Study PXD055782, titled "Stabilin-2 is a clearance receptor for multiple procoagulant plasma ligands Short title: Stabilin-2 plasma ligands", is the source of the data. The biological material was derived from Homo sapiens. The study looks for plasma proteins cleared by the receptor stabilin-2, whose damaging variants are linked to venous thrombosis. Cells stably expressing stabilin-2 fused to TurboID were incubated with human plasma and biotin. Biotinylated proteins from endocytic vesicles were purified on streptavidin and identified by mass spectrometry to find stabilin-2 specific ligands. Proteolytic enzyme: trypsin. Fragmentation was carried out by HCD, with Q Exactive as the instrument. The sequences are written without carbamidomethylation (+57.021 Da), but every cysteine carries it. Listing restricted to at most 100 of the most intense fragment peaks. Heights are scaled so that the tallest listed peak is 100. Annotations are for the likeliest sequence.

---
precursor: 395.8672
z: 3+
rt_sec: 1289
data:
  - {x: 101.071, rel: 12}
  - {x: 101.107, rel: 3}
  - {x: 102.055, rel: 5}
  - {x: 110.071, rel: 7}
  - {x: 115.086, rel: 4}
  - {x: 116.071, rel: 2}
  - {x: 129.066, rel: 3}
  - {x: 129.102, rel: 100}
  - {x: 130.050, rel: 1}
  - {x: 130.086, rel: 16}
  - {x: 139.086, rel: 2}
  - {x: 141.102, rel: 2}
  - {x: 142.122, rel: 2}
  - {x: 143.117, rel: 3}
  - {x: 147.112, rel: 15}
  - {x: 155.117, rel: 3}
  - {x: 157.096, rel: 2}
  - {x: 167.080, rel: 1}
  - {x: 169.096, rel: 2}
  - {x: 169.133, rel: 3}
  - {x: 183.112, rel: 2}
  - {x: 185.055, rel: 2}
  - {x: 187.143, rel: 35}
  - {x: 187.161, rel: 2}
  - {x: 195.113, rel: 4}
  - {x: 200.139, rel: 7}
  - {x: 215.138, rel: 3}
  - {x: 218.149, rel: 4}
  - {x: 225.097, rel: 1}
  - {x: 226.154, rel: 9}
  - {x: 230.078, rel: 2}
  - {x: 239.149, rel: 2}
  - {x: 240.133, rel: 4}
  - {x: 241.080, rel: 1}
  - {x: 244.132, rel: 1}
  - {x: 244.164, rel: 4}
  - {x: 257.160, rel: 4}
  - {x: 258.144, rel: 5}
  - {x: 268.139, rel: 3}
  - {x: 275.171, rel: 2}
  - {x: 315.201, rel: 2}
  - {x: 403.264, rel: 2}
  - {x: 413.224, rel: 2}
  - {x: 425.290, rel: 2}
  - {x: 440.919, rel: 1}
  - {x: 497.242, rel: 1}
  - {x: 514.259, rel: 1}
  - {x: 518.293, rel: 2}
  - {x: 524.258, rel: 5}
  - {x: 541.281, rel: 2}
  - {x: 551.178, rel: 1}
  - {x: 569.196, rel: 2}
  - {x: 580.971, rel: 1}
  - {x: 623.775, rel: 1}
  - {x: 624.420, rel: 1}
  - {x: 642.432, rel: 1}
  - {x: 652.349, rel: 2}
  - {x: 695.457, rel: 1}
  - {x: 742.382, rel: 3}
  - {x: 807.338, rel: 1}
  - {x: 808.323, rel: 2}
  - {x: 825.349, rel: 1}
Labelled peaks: y1 at 147.112; y2 at 275.171; y3 at 403.264; y4 at 518.293; y6 at 742.382; b2 at 215.138; y1-H2O at 129.102; y1-NH3 at 130.086; y2-H2O at 257.160; y2-NH3 at 258.144; a2 at 187.143; imm. Q at 101.071; imm. K at 101.107; imm. H at 110.071
Sequences that fit:
1) TLDNSHDKQK | confident
Modified residues: none
Bond coverage: 6 of 9
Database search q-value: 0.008
Organism: Homo sapiens
Neutral mass: 1184.580 Da
Residues whose order the peaks leave open: T1-L2, D3-N4, S5-H6